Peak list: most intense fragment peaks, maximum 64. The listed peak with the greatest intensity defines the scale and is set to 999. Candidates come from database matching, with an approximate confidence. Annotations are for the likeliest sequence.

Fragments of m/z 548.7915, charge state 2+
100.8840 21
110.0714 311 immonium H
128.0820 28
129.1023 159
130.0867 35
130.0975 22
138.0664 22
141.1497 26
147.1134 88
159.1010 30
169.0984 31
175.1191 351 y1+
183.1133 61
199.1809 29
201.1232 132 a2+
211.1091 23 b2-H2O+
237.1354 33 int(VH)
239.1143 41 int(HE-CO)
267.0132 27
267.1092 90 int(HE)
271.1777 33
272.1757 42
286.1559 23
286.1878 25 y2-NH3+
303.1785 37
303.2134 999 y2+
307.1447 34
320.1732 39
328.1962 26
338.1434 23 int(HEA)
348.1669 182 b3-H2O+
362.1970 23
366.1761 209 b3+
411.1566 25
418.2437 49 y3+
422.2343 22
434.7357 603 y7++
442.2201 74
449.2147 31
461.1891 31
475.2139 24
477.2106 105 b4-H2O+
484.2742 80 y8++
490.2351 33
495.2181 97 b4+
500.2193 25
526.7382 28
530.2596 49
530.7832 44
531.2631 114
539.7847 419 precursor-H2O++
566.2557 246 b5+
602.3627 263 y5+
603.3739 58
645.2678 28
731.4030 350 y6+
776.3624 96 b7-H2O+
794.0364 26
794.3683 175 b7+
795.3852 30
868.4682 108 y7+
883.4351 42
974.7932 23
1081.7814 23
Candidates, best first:
1) EVHEALDKR (prob. 0.99)
Modifications: none; Elemental formula: C46H77N15O16; Error: +1.1 ppm; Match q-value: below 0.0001; Observed mass: 1095.568 Da; Residues whose order the peaks leave open: none

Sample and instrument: The specimen is from Marchantia polymorpha. Sample details: run type: fraction series; material: thallus with rhizoids; pooled conditions: Tak-1, Tak-2, Mpfer-1, Mpmri-1; extract: strong cation exchange fractionation; fraction: SCX fraction 8. Protein cleavage by trypsin. The instrument was Q Exactive Plus, and the fragmentation method was HCD.